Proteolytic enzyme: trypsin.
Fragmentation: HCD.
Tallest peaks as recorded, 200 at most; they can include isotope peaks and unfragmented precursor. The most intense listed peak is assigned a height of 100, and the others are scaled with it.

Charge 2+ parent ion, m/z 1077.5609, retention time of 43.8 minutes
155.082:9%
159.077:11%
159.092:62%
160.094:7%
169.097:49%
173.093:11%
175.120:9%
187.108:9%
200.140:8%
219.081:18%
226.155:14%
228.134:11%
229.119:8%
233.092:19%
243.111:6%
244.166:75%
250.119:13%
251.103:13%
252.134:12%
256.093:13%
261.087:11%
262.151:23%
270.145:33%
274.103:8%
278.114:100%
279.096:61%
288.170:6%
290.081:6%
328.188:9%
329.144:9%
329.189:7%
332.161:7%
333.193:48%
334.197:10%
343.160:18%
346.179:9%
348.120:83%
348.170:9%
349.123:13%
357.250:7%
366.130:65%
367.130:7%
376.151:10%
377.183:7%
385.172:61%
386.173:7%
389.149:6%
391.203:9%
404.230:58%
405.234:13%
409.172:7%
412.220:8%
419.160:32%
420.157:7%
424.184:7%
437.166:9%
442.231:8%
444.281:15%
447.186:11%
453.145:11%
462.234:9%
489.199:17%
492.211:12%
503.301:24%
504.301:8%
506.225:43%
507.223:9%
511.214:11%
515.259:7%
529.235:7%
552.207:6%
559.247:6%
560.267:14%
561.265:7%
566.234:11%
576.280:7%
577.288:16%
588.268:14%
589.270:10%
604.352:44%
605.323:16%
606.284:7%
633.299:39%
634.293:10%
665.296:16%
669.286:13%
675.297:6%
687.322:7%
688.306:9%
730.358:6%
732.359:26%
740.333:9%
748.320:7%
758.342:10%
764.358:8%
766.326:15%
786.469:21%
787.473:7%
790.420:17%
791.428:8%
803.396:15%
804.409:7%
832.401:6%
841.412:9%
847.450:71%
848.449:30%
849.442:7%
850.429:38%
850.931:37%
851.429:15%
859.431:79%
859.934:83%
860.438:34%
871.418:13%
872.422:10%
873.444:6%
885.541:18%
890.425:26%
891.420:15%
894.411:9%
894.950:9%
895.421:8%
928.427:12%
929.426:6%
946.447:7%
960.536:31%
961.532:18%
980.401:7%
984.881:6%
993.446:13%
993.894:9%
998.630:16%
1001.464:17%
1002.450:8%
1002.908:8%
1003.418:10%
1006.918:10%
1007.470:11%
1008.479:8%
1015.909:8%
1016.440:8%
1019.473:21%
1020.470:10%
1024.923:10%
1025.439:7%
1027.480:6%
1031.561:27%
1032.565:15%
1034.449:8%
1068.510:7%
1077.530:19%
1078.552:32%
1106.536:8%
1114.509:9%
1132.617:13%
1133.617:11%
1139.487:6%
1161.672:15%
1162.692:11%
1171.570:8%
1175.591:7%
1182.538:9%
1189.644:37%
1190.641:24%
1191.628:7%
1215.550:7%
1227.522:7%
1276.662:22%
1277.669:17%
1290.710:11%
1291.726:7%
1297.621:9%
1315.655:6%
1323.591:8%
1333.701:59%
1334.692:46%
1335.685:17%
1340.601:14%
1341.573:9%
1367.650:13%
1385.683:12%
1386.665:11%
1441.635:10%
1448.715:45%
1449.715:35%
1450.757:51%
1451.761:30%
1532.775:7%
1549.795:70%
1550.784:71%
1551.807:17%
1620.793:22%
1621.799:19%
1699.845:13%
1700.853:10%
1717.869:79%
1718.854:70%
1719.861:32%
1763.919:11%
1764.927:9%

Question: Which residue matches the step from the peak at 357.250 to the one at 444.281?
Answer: For a gap of 87.031, the match is serine (S), with residue mass 87.032.

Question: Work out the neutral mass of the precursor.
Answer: Applying (m/z − 1.00728) × 2 yields 2153.107 Da.

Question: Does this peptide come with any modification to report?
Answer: Yes. Modification(s): carbamidomethylation on C7.

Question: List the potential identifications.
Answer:
- YNIDVVC[Carbamidomethyl]EYIVTQISIPK (firm, 99%)

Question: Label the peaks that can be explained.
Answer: 226.155: y2-18, 244.166: y2, 250.119: a2, 261.087: b2-17, 278.114: b2, 357.250: y3, 391.203: b3, 444.281: y4, 489.199: b4-17, 506.225: b4, 507.223: b4 13C, 588.268: b5-17, 589.270: b5-17 13C, 687.322: b6-17, 786.469: y7, 787.473: y7 13C, 873.444: y15-18^2, 885.541: y8, 993.446: b8, 998.630: y9, 1139.487: b9-17, 1161.672: y10, 1290.710: y11, 1450.757: y12, 1451.761: y12 13C, 1532.775: y13-17, 1763.919: y15, 1764.927: y15 13C
Likely co-fragmented peptide: YDSAPATDGSGTALGWTVAWK, charge 2, m/z 1077.51; its peaks: 279.096: b2, 333.193: y2, 366.130: b3, 404.230: y3, 437.166: b4, 503.301: y4, 790.420: y6, 847.450: y7, 960.536: y8, 1031.561: y9, 1132.617: y10, 1189.644: y11, 1276.662: y12, 1448.715: y14, 1620.793: y16